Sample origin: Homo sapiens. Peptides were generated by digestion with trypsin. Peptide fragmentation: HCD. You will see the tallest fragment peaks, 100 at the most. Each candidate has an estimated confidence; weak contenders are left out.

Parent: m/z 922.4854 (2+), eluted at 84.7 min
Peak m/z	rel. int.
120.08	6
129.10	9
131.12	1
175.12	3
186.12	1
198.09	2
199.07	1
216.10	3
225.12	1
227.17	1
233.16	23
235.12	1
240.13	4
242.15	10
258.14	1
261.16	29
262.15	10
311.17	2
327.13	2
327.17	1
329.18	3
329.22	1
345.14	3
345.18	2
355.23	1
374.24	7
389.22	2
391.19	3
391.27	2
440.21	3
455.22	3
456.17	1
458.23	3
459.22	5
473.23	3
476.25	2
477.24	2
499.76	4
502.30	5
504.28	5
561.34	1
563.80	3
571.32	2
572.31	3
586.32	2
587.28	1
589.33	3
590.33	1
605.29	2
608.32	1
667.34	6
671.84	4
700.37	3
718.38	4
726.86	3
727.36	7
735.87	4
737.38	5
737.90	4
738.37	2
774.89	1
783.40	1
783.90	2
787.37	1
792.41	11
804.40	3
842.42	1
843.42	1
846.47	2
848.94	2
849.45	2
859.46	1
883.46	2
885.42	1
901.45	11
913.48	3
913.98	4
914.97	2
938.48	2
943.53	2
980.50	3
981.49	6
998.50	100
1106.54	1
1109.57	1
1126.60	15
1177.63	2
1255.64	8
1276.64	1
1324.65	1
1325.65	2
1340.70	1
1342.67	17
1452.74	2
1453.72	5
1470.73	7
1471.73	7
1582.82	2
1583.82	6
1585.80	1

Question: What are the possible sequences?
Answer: FIIQSEKPPHYLESR
Match confidence: secure, 99%
Next best: nothing close

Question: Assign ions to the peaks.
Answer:
175.12	y1
262.15	y2
391.19	y3
504.28	y4
667.34	y5
804.40	y6
901.45	y7
998.50	y8
499.76	y8++
1126.60	y9
563.80	y9++
1255.64	y10
1342.67	y11
671.84	y11++
1470.73	y12
735.87	y12++
1583.82	y13
792.41	y13++
261.16	b2
374.24	b3
502.30	b4
589.33	b5
718.38	b6
846.47	b7
943.53	b8
1177.63	b10
1340.70	b11
1582.82	b13
787.37	y6-NH3
980.50	y8-H2O
981.49	y8-NH3
1109.57	y9-NH3
1324.65	y11-H2O
1325.65	y11-NH3
726.86	y12-H2O++
727.36	y12-NH3++
783.90	y13-NH3++
571.32	b5-H2O
572.31	b5-NH3
700.37	b6-H2O
783.40	b13-NH3++
233.16	a2
561.34	a5
913.48	parent-H2O++
913.98	parent-NH3++
198.09	internal QS-H2O
216.10	internal QS
227.17	internal II
235.12	internal PH
240.13	internal EK-H2O
242.15	internal IQ
258.14	internal EK
311.17	internal IQS-H2O
327.13	internal QSE-H2O
327.17	internal SEK-H2O
329.18	internal IQS
345.14	internal QSE
345.18	internal SEK
355.23	internal IIQ
458.23	internal IQSE
473.23	internal QSEK
608.32	internal PPHYL
120.08	imm(F)
1471.73	y12 isotope

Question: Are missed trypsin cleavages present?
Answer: None present.